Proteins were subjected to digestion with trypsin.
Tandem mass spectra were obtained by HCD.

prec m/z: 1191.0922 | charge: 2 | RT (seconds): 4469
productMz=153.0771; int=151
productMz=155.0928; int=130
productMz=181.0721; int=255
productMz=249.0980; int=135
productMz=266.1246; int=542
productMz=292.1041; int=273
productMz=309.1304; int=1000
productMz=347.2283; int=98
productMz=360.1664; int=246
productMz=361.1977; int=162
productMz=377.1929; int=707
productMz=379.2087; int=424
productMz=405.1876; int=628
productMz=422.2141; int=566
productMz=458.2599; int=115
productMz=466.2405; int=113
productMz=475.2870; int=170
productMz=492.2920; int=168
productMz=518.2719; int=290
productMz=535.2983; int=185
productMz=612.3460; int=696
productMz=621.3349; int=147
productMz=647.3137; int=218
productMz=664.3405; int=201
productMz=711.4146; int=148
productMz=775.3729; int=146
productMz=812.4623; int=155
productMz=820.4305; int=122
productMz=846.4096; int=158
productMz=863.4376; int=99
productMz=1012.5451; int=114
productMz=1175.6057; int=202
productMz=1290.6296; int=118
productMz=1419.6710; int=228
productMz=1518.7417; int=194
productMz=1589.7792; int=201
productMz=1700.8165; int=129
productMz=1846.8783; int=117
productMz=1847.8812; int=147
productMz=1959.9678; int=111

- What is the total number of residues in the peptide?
  Length: 20 residues.

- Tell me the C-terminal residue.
  Lysine, written K.

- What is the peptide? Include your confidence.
  (+43.01)-HQILEQAVEDYAETVHQLSK 99%

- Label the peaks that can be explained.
  a1 (153.08); b1 (181.07); internal-HQ (266.12); b2-NH3 (292.10); b2 (309.13); y3 (347.23); internal-HQL (379.21); b3-NH3 (405.19); b3 (422.21); y4-NH3 (458.26); internal-TVHQ (466.24); y4 (475.29); b4-NH3 (518.27); b4 (535.30); y5 (612.35); b5-NH3 (647.31); b5 (664.34); y6 (711.41); b6-NH3 (775.37); y7 (812.46); b7-NH3 (846.41); b7 (863.44); y9 (1012.55); y10 (1175.61); y11 (1290.63); y12 (1419.67); y13 (1518.74); y14 (1589.78); y15-NH3 (1700.82); y16 (1846.88); y16 M+1 (1847.88); y17 (1959.97)

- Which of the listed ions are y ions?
  y3, y4, y5, y6, y7, y9, y10, y11, y12, y13, y14, y16 and y17.

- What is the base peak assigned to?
  The peak at m/z 309.1304 is the ion b2, which here means the first 2 residues (HQ), charge 1+.

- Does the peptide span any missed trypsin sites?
  Zero missed sites.